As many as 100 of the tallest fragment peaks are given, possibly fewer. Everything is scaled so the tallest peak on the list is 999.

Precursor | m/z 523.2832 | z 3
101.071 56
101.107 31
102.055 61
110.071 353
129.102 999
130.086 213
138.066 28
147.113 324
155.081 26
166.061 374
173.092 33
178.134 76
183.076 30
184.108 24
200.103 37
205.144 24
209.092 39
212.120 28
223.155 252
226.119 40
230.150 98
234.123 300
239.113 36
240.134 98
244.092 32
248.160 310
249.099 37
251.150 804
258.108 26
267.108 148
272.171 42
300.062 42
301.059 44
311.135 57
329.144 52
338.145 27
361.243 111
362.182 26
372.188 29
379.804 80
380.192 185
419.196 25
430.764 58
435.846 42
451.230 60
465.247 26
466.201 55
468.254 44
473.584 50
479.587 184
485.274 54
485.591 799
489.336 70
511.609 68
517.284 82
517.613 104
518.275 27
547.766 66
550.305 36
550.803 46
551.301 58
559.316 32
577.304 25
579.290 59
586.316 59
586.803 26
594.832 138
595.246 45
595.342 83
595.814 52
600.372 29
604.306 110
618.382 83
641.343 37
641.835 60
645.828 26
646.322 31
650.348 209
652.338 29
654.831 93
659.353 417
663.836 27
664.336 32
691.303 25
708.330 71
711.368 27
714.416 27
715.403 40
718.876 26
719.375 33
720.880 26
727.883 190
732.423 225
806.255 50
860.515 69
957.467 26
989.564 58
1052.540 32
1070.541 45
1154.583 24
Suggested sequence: LHEAQEKNEKLTK, probability 99%
Chemical formula: C67H114N20O23
Calculated mass: 1566.8366 Da
Precursor error: -5.6 ppm
Bonds covered: 12 of 12
Fragment annotation: 101.071: imm(Q); 101.107: imm(K); 102.055: imm(E); 110.071: imm(H); 129.102: y1-H2O; 130.086: y1-NH3; 147.113: y1; 200.103: internal-AQ; 223.155: a2; 226.119: b4++; 230.150: y2-H2O; 239.113: internal-HE-CO; 244.092: internal-NE; 248.160: y2; 249.099: internal-HE-H2O; 251.150: b2; 258.108: internal-QE; 267.108: internal-HE; 311.135: internal-EAQ-H2O; 329.144: internal-EAQ; 338.145: internal-HEA; 361.243: y3; 362.182: b3-H2O; 372.188: internal-EKN; 380.192: b3; 430.764: y7++; 451.230: b4; 466.201: internal-HEAQ; 485.274: internal-NEKL; 485.591: y12+++; 489.336: y4; 517.284: parent-H2O+++; 517.613: parent-NH3+++; 550.305: y9-H2O++; 550.803: y9-NH3++; 551.301: y9-NH3++ isotope; 559.316: y9++; 579.290: b5; 586.316: y10-NH3++; 594.832: y10++; 600.372: y5-H2O; 604.306: b10++; 618.382: y5; 650.348: y11-H2O++; 652.338: b11-NH3++; 659.353: y11++; 691.303: b6-NH3; 708.330: b6; 711.368: b12++; 714.416: y6-H2O; 715.403: y6-NH3; 718.876: y12-H2O++; 719.375: y12-NH3++; 727.883: y12++; 732.423: y6; 860.515: y7; 989.564: y8

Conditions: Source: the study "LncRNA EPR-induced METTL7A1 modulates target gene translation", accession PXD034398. Source organism: Mus musculus. Proteins were digested with trypsin. The spectra were recorded on Q Exactive.